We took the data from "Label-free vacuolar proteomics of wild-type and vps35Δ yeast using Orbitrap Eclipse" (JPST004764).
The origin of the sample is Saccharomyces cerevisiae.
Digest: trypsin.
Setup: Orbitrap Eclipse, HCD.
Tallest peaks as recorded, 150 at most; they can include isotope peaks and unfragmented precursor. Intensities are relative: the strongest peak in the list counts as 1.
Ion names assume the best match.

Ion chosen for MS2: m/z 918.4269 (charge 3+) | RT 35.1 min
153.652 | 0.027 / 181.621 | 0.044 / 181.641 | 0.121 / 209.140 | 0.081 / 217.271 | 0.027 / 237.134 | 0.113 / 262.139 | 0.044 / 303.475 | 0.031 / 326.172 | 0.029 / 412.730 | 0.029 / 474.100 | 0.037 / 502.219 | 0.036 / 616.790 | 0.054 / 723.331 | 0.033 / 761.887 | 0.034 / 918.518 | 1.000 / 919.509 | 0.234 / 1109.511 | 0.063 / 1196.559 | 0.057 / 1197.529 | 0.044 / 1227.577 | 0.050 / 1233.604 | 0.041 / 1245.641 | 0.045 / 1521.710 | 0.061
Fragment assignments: a2 (209.14); b2 (237.13); y2 (262.14); internal PDL (326.17); b11++ (616.79); y10 (1109.51); y14 (1521.71)
Interpretation: HVPLHDLDGTM[Oxidation]PDLSSESGQM[Oxidation]VIDK
Assignment confidence: toss-up, 60%
Other contenders: another sequence or form (toss-up, 40%)
Precursor neutral mass: 2752.259 Da